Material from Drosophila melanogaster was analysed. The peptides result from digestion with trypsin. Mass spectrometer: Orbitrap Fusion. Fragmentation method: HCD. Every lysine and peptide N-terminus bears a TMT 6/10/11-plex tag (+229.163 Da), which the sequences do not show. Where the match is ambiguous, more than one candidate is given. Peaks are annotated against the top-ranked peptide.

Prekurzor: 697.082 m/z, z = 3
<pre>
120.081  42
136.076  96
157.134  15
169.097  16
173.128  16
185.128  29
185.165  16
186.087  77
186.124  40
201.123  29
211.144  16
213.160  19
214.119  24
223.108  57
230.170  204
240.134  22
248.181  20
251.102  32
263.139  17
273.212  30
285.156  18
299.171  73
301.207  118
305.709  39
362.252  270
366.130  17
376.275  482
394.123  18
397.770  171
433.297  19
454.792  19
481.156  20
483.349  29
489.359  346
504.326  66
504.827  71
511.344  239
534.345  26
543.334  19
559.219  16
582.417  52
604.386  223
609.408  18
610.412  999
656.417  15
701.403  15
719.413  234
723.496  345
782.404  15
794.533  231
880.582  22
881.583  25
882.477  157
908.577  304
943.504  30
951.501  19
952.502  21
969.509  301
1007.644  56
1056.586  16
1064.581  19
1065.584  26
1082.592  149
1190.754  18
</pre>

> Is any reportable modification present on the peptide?
The answer is no.

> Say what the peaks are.
376.275  y1
489.359  y2
604.386  y3
719.413  y4
882.477  y5
969.509  y6
1082.592  y7
301.207  b1
511.344  b3
610.412  b4
723.496  b5
794.533  b6
908.577  b7
1007.644  b8
701.403  y4-H2O
951.501  y6-H2O
1064.581  y7-H2O
273.212  a1
483.349  a3
582.417  a4
880.582  a7
157.134  int. LA-CO
173.128  int. LS-CO
185.128  int. LA
185.165  int. LV-CO
186.087  int. AN
186.124  int. NV-CO
201.123  int. LS
211.144  int. PL
213.160  int. LV
214.119  int. NV
223.108  int. SY-CO
251.102  int. SY
285.156  int. ANV
299.171  int. LAN
366.130  int. SYD
394.123  int. YDD
481.156  int. SYDD
136.076  imm(Y)
230.170  cleaved tag
881.583  a7 isotope
952.502  y6-H2O isotope

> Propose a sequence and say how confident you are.
APLVLANVLSYDDIK (0.99)

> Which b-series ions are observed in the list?
b1, b3, b4, b5, b6, b7 and b8.

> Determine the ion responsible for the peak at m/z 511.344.
The ion observed at m/z 511.344 is b3. It represents the first 3 residues (APL), charge 1+.

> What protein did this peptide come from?
ADP-ribosylarginine hydrolase CG2909 (CG2909, Q9W2W5), residues 165 to 179.

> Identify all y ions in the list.
y1, y2, y3, y4, y5, y6 and y7.